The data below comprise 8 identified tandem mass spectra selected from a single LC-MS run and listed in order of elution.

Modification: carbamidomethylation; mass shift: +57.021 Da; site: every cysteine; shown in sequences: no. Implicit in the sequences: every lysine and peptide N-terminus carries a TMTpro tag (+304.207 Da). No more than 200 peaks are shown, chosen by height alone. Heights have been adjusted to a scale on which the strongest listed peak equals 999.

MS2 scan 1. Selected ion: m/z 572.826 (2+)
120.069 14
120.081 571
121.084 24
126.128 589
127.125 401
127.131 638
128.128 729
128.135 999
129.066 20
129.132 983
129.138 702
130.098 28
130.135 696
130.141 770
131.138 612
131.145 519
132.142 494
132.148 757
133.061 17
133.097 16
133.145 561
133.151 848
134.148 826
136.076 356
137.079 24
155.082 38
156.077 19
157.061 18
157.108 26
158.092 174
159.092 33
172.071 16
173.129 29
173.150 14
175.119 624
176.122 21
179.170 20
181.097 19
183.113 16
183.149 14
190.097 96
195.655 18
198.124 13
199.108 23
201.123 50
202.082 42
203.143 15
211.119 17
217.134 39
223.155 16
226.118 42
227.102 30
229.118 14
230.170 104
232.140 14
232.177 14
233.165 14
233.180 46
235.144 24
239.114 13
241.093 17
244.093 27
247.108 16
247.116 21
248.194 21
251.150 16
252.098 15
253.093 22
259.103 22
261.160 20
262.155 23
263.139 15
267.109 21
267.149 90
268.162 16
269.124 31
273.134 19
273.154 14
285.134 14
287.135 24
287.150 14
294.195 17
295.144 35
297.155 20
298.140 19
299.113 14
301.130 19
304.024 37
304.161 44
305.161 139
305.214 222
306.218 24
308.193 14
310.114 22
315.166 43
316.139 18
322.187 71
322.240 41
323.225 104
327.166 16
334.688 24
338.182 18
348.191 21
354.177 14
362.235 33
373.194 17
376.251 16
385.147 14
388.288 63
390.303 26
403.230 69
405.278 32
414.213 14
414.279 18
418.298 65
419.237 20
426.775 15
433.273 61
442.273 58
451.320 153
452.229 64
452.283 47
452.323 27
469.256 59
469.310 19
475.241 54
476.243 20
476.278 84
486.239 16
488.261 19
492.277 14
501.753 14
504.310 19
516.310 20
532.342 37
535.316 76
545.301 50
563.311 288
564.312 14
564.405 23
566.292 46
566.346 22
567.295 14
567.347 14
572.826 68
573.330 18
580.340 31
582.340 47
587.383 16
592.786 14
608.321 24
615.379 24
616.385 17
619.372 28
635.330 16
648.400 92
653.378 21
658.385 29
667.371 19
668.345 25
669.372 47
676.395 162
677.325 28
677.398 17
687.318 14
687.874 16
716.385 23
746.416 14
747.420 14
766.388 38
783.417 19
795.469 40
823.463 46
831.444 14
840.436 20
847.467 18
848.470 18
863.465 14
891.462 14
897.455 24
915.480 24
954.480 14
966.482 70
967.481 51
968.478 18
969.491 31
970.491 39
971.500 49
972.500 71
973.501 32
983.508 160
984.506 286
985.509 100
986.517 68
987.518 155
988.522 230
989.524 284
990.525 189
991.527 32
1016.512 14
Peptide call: GNSLFFR
Reliability: 99%
Annotated peaks:
  120.081 imm. F
  121.084 imm. F 13C
  126.128 reporter ion
  127.125 reporter ion
  127.131 reporter ion
  128.128 reporter ion
  128.135 reporter ion
  129.132 reporter ion
  129.138 reporter ion
  130.135 reporter ion
  130.141 reporter ion
  131.138 reporter ion
  131.145 reporter ion
  132.142 reporter ion
  132.148 reporter ion
  133.145 reporter ion
  133.151 reporter ion
  134.148 reporter ion
  157.108 y1-H2O
  158.092 y1-NH3
  175.119 y1
  176.122 y1 13C
  297.155 internal NSL-H2O
  305.161 y2-NH3
  305.214 cleaved tag
  306.218 cleaved tag 13C
  315.166 internal NSL
  322.187 y2
  348.191 internal SLF
  362.235 b1
  452.229 y3-NH3
  469.256 y3
  476.278 b2
  535.316 a3
  545.301 b3-H2O
  563.311 b3
  564.312 b3 13C
  572.826 precursor++
  573.330 precursor++ 13C
  582.340 y4
  648.400 a4
  658.385 b4-H2O
  669.372 y5
  676.395 b4
  677.398 b4 13C
  766.388 y6-NH3
  783.417 y6
  795.469 a5
  823.463 b5

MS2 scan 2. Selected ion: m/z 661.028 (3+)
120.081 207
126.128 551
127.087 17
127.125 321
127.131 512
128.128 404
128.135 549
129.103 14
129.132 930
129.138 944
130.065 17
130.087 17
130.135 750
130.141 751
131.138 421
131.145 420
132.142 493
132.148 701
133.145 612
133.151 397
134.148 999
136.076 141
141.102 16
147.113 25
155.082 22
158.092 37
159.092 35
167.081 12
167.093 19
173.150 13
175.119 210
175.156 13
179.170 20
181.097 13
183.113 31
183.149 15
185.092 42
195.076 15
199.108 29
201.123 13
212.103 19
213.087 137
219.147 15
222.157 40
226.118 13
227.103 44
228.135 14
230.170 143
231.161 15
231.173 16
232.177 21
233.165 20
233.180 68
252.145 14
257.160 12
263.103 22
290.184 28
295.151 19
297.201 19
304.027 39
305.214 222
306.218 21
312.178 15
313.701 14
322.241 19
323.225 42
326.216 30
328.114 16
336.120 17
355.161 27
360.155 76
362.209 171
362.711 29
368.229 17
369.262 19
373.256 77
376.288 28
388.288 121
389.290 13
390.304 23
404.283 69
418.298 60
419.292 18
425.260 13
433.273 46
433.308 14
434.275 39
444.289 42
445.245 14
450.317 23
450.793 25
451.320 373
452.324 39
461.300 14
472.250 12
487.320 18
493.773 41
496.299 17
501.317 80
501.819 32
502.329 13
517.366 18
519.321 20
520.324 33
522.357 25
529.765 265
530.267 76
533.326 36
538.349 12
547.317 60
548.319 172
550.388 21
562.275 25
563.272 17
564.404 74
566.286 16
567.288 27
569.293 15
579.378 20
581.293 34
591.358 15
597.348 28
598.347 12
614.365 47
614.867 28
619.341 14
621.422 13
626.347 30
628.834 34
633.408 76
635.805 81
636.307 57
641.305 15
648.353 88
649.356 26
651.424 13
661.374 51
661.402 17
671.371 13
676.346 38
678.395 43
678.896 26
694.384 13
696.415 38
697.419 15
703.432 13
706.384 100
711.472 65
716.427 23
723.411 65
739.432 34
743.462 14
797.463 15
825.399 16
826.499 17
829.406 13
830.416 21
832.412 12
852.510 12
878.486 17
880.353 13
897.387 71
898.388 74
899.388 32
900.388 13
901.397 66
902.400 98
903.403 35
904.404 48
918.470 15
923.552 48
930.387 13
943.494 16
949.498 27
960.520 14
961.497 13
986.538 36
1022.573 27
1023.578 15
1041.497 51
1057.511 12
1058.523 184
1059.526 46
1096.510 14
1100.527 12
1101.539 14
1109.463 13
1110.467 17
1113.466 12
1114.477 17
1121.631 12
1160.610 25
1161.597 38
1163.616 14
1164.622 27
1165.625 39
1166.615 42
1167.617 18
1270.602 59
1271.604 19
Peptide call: RFDYGDPDFIK
Reliability: 99%
Annotated peaks:
  120.081 imm. F
  126.128 reporter ion
  127.125 reporter ion
  127.131 reporter ion
  128.128 reporter ion
  128.135 reporter ion
  129.132 reporter ion
  129.138 reporter ion
  130.135 reporter ion
  130.141 reporter ion
  131.138 reporter ion
  131.145 reporter ion
  132.142 reporter ion
  132.148 reporter ion
  133.145 reporter ion
  133.151 reporter ion
  134.148 reporter ion
  136.076 imm. Y
  231.161 b1++
  305.214 cleaved tag
  306.218 cleaved tag 13C
  328.114 internal DPD
  336.120 internal DYG
  360.155 internal PDF
  362.209 b3++
  362.711 b3++ 13C
  433.308 y1-H2O
  451.320 y1
  452.324 y1 13C
  472.250 b5++
  529.765 b6++
  530.267 b6++ 13C
  564.404 y2
  591.358 b2-NH3
  635.805 b8++
  636.307 b8++ 13C
  706.384 b3-NH3
  711.472 y3
  723.411 b3
  826.499 y4
  923.552 y5
  943.494 b5
  1041.497 b6-NH3
  1058.523 b6
  1059.526 b6 13C
  1270.602 b8
  1271.604 b8 13C

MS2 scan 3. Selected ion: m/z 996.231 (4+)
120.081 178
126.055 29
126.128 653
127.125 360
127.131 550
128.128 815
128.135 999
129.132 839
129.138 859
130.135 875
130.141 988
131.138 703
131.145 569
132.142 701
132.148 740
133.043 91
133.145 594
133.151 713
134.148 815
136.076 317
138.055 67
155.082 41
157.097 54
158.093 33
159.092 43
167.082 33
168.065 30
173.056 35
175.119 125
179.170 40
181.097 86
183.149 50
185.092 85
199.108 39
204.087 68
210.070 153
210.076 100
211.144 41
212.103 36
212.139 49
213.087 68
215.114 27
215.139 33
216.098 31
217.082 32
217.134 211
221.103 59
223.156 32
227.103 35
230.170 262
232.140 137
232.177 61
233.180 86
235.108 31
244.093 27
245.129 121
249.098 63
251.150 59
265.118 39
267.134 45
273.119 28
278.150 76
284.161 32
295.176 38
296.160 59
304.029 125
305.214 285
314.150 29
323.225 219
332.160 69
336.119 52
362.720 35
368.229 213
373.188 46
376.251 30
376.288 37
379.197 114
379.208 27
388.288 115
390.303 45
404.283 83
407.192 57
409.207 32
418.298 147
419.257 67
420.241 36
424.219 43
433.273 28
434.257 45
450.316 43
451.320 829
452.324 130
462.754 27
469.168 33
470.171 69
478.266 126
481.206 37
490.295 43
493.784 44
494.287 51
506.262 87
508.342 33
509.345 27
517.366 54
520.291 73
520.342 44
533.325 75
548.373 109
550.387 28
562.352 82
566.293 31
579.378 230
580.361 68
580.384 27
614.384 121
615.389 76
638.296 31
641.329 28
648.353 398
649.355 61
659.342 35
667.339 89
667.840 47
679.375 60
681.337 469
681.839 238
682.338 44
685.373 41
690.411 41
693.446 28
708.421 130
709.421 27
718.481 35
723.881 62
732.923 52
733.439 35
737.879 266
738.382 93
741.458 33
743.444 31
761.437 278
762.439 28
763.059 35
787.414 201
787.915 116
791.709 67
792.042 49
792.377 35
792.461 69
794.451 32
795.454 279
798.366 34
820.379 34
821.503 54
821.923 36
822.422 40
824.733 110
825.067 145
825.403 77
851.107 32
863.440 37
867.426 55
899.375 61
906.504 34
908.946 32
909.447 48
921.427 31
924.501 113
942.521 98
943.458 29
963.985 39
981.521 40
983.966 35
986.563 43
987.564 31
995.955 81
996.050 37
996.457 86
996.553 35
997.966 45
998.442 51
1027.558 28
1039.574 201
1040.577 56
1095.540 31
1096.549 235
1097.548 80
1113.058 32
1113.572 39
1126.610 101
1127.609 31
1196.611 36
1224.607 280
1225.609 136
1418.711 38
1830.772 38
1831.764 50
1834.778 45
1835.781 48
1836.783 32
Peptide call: IDDIYGDQHLVCTCPPM(ox)EVYESPFSEQK
Reliability: 99%
Annotated peaks:
  120.081 imm. F
  126.128 reporter ion
  127.125 reporter ion
  127.131 reporter ion
  128.128 reporter ion
  128.135 reporter ion
  129.132 reporter ion
  129.138 reporter ion
  130.135 reporter ion
  130.141 reporter ion
  131.138 reporter ion
  131.145 reporter ion
  132.142 reporter ion
  132.148 reporter ion
  133.043 imm. C(cam)
  133.145 reporter ion
  133.151 reporter ion
  134.148 reporter ion
  136.076 imm. Y
  157.097 internal SP-CO
  167.082 internal SP-H2O
  173.056 internal GD
  185.092 internal SP
  216.098 internal DQ-CO
  217.082 internal ES
  217.134 internal PF-CO
  223.156 internal HL-CO
  235.108 internal FS
  244.093 internal DQ
  245.129 internal PF
  251.150 internal HL
  305.214 cleaved tag
  314.150 internal SPF-H2O
  332.160 internal SPF
  336.119 internal YGD
  373.188 internal LVC
  379.208 internal QHL
  390.303 a1
  418.298 b1
  451.320 y1
  452.324 y1 13C
  520.291 y6++
  533.325 b2
  562.352 y2-NH3
  579.378 y2
  580.384 y2 13C
  648.353 b3
  649.355 b3 13C
  681.337 b9++
  681.839 b9++ 13C
  682.338 b9++ 13C2
  690.411 y3-H2O
  708.421 y3
  709.421 y3 13C
  733.439 a4
  737.879 b10++
  738.382 b10++ 13C
  761.437 b4
  762.439 b4 13C
  787.414 b11++
  787.915 b11++ 13C
  795.454 y4
  867.426 b12++
  908.946 b13-H2O++
  909.447 b13-H2O++ 13C
  924.501 b5
  942.521 y5
  981.521 b6
  997.966 b14++
  1039.574 y6
  1040.577 y6 13C
  1096.549 b7
  1097.548 b7 13C
  1126.610 y7
  1127.609 y7 13C
  1196.611 a8
  1224.607 b8
  1225.609 b8 13C
  1418.711 y9

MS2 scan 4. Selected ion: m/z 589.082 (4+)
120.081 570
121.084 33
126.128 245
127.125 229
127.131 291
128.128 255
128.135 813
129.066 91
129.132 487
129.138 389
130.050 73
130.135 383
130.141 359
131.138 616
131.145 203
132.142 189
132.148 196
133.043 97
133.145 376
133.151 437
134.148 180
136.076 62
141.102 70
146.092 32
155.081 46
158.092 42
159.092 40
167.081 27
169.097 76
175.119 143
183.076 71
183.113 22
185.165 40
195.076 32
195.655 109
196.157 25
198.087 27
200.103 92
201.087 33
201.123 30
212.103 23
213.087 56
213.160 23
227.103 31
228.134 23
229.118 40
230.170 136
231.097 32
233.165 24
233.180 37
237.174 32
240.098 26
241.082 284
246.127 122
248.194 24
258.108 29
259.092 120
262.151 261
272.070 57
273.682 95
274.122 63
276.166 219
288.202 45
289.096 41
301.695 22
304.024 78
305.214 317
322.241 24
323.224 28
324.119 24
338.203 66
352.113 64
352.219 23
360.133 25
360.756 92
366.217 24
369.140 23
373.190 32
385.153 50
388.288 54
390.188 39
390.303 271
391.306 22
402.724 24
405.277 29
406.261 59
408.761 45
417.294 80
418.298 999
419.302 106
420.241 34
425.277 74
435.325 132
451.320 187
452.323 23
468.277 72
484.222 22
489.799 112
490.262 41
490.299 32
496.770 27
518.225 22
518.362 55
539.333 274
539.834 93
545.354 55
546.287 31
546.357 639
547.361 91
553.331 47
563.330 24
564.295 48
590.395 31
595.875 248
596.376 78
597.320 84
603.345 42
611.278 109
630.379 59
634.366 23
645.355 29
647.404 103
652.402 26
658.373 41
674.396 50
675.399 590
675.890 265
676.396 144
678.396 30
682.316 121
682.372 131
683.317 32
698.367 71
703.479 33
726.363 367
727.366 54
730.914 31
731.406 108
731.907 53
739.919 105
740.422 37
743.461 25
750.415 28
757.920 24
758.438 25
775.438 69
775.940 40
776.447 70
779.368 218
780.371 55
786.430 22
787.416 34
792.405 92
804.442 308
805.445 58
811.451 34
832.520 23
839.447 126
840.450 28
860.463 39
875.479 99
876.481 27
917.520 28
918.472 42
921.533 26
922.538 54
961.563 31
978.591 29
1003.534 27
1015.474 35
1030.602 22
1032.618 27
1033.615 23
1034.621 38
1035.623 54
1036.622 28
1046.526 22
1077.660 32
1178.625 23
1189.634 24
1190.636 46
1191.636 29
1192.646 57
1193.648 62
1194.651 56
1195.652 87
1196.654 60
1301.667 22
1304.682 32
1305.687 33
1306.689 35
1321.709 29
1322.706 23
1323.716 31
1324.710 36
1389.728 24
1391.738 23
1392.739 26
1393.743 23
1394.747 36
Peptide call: IQEEAQCLVEELRK
Reliability: 99%
Annotated peaks:
  126.128 reporter ion
  127.125 reporter ion
  127.131 reporter ion
  128.128 reporter ion
  128.135 reporter ion
  129.132 reporter ion
  129.138 reporter ion
  130.135 reporter ion
  130.141 reporter ion
  131.138 reporter ion
  131.145 reporter ion
  132.142 reporter ion
  132.148 reporter ion
  133.043 imm. C(cam)
  133.145 reporter ion
  133.151 reporter ion
  134.148 reporter ion
  183.076 internal EA-H2O
  185.165 internal LV-CO
  200.103 internal AQ
  201.087 internal EA
  201.123 internal VE-CO
  213.160 internal LV
  229.118 internal VE
  231.097 internal EE-CO
  240.098 internal QE-H2O
  241.082 internal EE-H2O
  246.127 internal CL-CO
  258.108 internal QE
  259.092 internal EE
  274.122 internal CL
  289.096 internal QC
  305.214 cleaved tag
  360.133 internal AQC
  360.756 y3++
  373.190 internal CLV
  390.303 a1
  391.306 a1 13C
  418.298 b1
  419.302 b1 13C
  425.277 y4++
  451.320 y1
  452.323 y1 13C
  489.799 y5++
  490.299 y5++ 13C
  518.362 a2
  539.333 y6++
  539.834 y6++ 13C
  546.357 b2
  547.361 b2 13C
  595.875 y7++
  596.376 y7++ 13C
  647.404 a3
  658.373 b3-NH3
  675.399 b3
  675.890 y8++
  676.396 y8++ 13C
  703.479 y3-NH3
  730.914 y9-H2O++
  731.406 y9-NH3++
  731.907 y9-NH3++ 13C
  739.919 y9++
  740.422 y9++ 13C
  775.438 y10++
  775.940 y10++ 13C
  776.447 a4
  786.430 b4-H2O
  787.416 b4-NH3
  804.442 b4
  805.445 b4 13C
  832.520 y4-NH3
  875.479 b5
  876.481 b5 13C
  961.563 y5-NH3
  978.591 y5
  1003.534 b6
  1077.660 y6

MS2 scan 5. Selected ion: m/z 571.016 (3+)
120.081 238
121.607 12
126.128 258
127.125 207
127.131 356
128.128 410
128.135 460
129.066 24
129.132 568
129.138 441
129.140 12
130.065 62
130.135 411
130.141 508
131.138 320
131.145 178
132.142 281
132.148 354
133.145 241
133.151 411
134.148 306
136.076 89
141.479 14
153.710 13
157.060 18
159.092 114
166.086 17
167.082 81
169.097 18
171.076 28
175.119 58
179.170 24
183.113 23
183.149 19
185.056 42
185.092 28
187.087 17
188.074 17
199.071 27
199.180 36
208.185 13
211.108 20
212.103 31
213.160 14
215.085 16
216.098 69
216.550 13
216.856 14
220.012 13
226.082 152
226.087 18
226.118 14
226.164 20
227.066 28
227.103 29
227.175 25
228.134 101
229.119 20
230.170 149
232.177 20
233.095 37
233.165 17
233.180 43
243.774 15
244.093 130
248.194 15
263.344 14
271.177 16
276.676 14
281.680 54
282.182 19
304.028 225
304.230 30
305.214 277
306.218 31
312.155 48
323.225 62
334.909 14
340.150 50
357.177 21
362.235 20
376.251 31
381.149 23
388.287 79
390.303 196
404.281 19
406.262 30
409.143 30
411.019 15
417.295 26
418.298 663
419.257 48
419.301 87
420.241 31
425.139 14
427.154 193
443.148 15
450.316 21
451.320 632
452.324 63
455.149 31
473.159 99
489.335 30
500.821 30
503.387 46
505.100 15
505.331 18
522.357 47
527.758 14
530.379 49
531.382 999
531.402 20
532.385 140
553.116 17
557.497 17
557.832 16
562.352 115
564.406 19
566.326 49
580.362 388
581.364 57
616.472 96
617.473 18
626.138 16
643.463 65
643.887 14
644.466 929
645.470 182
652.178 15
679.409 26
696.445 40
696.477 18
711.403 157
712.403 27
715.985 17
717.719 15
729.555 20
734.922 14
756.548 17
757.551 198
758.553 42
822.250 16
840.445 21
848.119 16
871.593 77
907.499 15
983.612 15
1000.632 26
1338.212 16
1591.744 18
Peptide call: ILLLNEMEK
Reliability: 99%
Annotated peaks:
  126.128 reporter ion
  127.125 reporter ion
  127.131 reporter ion
  128.128 reporter ion
  128.135 reporter ion
  129.132 reporter ion
  129.138 reporter ion
  129.140 reporter ion
  130.135 reporter ion
  130.141 reporter ion
  131.138 reporter ion
  131.145 reporter ion
  132.142 reporter ion
  132.148 reporter ion
  133.145 reporter ion
  133.151 reporter ion
  134.148 reporter ion
  199.180 internal LL-CO
  216.098 internal NE-CO
  226.082 internal NE-H2O
  226.164 y1++
  227.175 internal LL
  228.134 internal LN
  244.093 internal NE
  281.680 y2-H2O++
  282.182 y2-H2O++ 13C
  305.214 cleaved tag
  306.218 cleaved tag 13C
  357.177 internal LNE
  390.303 a1
  418.298 b1
  419.301 b1 13C
  451.320 y1
  452.324 y1 13C
  503.387 a2
  531.382 b2
  532.385 b2 13C
  562.352 y2-H2O
  580.362 y2
  581.364 y2 13C
  616.472 a3
  617.473 a3 13C
  644.466 b3
  645.470 b3 13C
  711.403 y3
  712.403 y3 13C
  729.555 a4
  757.551 b4
  758.553 b4 13C
  840.445 y4
  871.593 b5
  983.612 b6-NH3
  1000.632 b6

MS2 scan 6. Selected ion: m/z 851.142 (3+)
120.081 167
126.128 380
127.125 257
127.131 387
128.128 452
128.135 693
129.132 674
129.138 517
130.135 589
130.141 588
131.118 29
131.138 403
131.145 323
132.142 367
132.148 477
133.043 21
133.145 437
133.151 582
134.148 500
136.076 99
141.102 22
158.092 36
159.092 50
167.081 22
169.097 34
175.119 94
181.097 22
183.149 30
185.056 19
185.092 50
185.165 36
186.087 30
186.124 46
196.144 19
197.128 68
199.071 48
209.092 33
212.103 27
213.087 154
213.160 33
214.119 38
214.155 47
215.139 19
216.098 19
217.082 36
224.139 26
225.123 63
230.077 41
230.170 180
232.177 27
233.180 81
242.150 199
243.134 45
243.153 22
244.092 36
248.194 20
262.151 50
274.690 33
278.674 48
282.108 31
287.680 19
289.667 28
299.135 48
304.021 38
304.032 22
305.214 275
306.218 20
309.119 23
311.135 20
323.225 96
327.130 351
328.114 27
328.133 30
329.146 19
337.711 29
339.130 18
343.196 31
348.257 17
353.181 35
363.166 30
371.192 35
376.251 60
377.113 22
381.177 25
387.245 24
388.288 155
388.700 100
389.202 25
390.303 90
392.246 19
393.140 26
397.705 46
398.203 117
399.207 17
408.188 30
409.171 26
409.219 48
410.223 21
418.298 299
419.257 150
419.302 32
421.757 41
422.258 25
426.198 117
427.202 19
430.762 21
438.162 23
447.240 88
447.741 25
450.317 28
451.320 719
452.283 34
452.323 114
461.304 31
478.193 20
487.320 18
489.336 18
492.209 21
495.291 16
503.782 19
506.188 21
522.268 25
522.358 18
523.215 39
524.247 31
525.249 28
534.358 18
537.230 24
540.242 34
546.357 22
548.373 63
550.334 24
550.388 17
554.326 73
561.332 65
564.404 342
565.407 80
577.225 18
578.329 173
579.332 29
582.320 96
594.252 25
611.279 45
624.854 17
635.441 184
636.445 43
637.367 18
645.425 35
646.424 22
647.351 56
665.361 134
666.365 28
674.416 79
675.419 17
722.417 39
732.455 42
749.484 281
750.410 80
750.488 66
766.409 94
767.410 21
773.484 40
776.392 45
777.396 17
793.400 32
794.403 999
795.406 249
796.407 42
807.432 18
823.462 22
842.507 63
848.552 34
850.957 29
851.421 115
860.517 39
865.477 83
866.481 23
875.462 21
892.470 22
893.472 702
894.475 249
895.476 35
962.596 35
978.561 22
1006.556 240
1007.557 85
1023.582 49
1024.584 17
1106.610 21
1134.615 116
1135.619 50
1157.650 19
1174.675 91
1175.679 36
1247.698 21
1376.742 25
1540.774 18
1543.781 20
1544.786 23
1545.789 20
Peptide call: ICSEVLQLEPDNVNALK at M+1
Reliability: 90%
Annotated peaks:
  126.128 reporter ion
  127.125 reporter ion
  127.131 reporter ion
  128.128 reporter ion
  128.135 reporter ion
  129.132 reporter ion
  129.138 reporter ion
  130.135 reporter ion
  130.141 reporter ion
  131.138 reporter ion
  131.145 reporter ion
  132.142 reporter ion
  132.148 reporter ion
  133.043 imm. C(cam)
  133.145 reporter ion
  133.151 reporter ion
  134.148 reporter ion
  158.092 internal NA-CO
  185.092 internal PD-CO
  185.165 internal VL-CO
  186.087 internal NA
  186.124 internal NV-CO
  199.071 internal SE-H2O
  213.087 internal PD
  213.160 internal VL
  214.119 internal NV
  214.155 internal LQ-CO
  215.139 internal LE-CO
  217.082 internal SE
  225.123 internal LE-H2O
  230.077 internal DN
  242.150 internal LQ
  243.134 internal LE
  243.153 internal LQ 13C
  305.214 cleaved tag
  306.218 cleaved tag 13C
  327.130 internal PDN
  328.133 internal PDN 13C
  329.146 internal DNV
  353.181 internal QLE-H2O
  371.192 internal QLE
  377.113 internal CSE
  390.303 a1
  418.298 b1
  419.302 b1 13C
  426.198 internal PDNV
  427.202 internal PDNV 13C
  451.320 y1
  452.323 y1 13C
  540.242 internal PDNVN
  550.334 a2
  564.404 y2
  565.407 y2 13C
  578.329 b2
  579.332 b2 13C
  611.279 internal PDNVNA
  635.441 y3
  636.445 y3 13C
  637.367 a3
  647.351 b3-H2O
  665.361 b3
  666.365 b3 13C
  732.455 y4-NH3
  749.484 y4
  750.488 y4 13C
  766.409 a4
  767.410 a4 13C
  776.392 b4-H2O
  777.396 b4-H2O 13C
  794.403 b4
  795.406 b4 13C
  796.407 b4 13C2
  848.552 y5
  865.477 a5
  866.481 a5 13C
  875.462 b5-H2O
  893.472 b5
  894.475 b5 13C
  895.476 b5 13C2
  962.596 y6
  978.561 a6
  1006.556 b6
  1007.557 b6 13C
  1134.615 b7
  1135.619 b7 13C
  1157.650 y8-NH3
  1174.675 y8
  1175.679 y8 13C
  1247.698 b8
  1376.742 b9

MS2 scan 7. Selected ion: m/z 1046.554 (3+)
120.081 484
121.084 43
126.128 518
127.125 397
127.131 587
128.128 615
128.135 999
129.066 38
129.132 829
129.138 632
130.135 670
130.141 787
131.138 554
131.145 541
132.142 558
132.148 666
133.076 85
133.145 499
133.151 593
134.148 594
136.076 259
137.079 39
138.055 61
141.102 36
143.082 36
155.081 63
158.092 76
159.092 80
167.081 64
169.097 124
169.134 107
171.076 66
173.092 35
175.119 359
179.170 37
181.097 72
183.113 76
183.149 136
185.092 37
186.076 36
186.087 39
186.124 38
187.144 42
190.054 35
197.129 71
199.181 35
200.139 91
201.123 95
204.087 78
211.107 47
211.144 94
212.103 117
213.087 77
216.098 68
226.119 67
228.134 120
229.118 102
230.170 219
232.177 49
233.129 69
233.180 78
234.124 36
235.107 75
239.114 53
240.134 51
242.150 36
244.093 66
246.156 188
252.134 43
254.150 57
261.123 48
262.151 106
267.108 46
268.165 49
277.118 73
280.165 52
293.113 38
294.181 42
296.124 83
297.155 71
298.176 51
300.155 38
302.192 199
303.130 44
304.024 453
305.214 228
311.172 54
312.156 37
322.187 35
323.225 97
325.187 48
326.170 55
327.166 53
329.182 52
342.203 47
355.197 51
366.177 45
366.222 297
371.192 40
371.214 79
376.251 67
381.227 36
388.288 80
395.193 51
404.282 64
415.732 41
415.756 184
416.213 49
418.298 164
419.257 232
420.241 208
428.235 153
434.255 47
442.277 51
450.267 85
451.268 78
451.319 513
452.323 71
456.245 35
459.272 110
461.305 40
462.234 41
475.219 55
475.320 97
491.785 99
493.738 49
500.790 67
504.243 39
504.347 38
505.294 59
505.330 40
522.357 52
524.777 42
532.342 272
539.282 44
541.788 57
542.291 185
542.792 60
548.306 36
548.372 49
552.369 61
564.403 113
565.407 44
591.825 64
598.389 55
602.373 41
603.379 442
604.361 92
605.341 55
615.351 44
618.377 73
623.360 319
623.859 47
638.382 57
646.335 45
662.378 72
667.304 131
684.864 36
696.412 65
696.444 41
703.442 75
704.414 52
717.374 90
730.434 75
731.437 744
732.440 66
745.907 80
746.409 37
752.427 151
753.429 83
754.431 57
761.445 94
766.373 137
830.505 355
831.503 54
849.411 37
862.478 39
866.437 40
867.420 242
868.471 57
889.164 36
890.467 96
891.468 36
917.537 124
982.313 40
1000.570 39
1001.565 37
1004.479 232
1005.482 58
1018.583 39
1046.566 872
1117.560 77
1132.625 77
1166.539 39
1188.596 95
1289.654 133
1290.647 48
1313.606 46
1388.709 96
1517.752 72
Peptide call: NLAQVSTNLLDFEVTALHTVYEEAR
Reliability: 99%
Annotated peaks:
  120.081 imm. F
  121.084 imm. F 13C
  126.128 reporter ion
  127.125 reporter ion
  127.131 reporter ion
  128.128 reporter ion
  128.135 reporter ion
  129.132 reporter ion
  129.138 reporter ion
  130.135 reporter ion
  130.141 reporter ion
  131.138 reporter ion
  131.145 reporter ion
  132.142 reporter ion
  132.148 reporter ion
  133.145 reporter ion
  133.151 reporter ion
  134.148 reporter ion
  136.076 imm. Y
  137.079 imm. Y 13C
  158.092 y1-NH3
  175.119 y1
  246.156 y2
  303.130 internal STN
  305.214 cleaved tag
  311.172 internal TNL-H2O
  322.187 internal ALH
  329.182 internal TNL
  342.203 internal LLD
  416.213 internal QVST
  419.257 b1
  451.268 internal LHTV
  456.245 internal NLLD
  493.738 y8-H2O++
  504.243 y4
  504.347 a2
  532.342 b2
  603.379 b3
  667.304 y5
  703.442 a4
  731.437 b4
  732.440 b4 13C
  766.373 y6
  830.505 b5
  831.503 b5 13C
  849.411 y7-H2O
  867.420 y7
  917.537 b6
  1000.570 b7-H2O
  1001.565 b7-H2O 13C
  1004.479 y8
  1005.482 y8 13C
  1018.583 b7
  1117.560 y9
  1132.625 b8
  1188.596 y10
  1289.654 y11
  1290.647 y11 13C
  1388.709 y12
  1517.752 y13

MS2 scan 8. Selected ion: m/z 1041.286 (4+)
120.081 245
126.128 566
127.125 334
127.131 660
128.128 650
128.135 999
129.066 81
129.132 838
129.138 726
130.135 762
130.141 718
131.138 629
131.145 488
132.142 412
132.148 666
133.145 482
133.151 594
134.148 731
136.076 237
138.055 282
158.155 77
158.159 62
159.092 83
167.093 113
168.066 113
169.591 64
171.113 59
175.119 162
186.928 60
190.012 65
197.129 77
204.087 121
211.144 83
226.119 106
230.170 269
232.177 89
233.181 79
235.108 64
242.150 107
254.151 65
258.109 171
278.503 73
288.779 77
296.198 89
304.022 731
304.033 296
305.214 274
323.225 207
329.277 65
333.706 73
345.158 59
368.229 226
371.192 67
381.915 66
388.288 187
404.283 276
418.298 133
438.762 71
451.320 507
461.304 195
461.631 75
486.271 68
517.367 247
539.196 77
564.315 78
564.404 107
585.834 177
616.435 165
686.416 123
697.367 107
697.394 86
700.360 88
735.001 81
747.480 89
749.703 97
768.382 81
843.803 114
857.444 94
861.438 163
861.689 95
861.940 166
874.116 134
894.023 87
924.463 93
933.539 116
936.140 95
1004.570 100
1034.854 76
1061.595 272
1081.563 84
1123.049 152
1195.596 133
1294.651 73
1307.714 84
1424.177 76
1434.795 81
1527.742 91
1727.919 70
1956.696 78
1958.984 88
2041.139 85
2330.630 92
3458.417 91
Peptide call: VLVMEGAGHPCYLDKPDEWHTGLLDFLQELA
Reliability: 85%
Annotated peaks:
  120.081 imm. F
  126.128 reporter ion
  127.125 reporter ion
  127.131 reporter ion
  128.128 reporter ion
  128.135 reporter ion
  129.132 reporter ion
  129.138 reporter ion
  130.135 reporter ion
  130.141 reporter ion
  131.138 reporter ion
  131.145 reporter ion
  132.142 reporter ion
  132.148 reporter ion
  133.145 reporter ion
  133.151 reporter ion
  134.148 reporter ion
  136.076 imm. Y
  159.092 imm. W
  305.214 cleaved tag
  404.283 b1
  517.367 b2
  616.435 b3
  747.480 b4
  857.444 b13-H2O++
  874.116 b18+++
  933.539 b6
  936.140 b19+++
  1004.570 b7
  1061.595 b8

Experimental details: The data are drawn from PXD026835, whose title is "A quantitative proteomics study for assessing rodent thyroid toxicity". Species of origin: Rattus norvegicus. Recorded for this sample: strain: Wistar (RjHan:WI), male; material: liver; fraction: 2. Peptides were generated by digestion with trypsin. The measurements used Q Exactive HF as the mass spectrometer and HCD for fragmentation.